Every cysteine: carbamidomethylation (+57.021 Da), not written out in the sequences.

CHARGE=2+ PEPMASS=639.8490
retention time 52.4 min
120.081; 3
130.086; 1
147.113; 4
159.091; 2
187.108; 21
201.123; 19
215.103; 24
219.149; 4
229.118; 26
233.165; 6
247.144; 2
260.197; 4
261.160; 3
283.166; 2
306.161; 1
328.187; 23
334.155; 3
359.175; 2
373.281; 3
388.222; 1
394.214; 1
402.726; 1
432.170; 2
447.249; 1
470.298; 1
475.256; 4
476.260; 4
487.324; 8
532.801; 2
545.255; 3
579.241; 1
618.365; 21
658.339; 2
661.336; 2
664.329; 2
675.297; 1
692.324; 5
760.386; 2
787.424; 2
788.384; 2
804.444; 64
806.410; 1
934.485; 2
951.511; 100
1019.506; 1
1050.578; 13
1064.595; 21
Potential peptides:
#1 DVIFWMNLLK [0.75]
#2 DLVFWMNLLK [0.10]
Peak annotations, taking the likeliest candidate: 147.113 = y1 | 260.197 = y2 | 373.281 = y3 | 487.324 = y4 | 618.365 = y5 | 804.444 = y6 | 402.726 = y6++ | 951.511 = y7 | 476.260 = y7++ | 1064.595 = y8 | 532.801 = y8++ | 215.103 = b2 | 328.187 = b3 | 475.256 = b4 | 661.336 = b5 | 1019.506 = b8 | 130.086 = y1-NH3 | 470.298 = y4-NH3 | 787.424 = y6-NH3 | 394.214 = y6-NH3++ | 934.485 = y7-NH3 | 187.108 = a2 | 233.165 = int IF-CO | 261.160 = int IF | 306.161 = int FW-CO | 334.155 = int FW | 359.175 = int MNL | 432.170 = int WMN | 545.255 = int WMNL | 579.241 = int FWMN | 120.081 = imm. F | 159.091 = imm. W

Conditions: This sample is of Ferrimicrobium acidiphilum DSM 19497 origin. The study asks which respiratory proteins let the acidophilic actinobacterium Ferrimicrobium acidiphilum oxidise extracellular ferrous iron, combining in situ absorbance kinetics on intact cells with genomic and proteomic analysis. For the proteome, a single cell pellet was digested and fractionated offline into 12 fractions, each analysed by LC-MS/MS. Experimental condition: strain: DSM 19497; material: cells. Proteins were proteolysed with trypsin. Instrument = Orbitrap Fusion; fragmentation = HCD.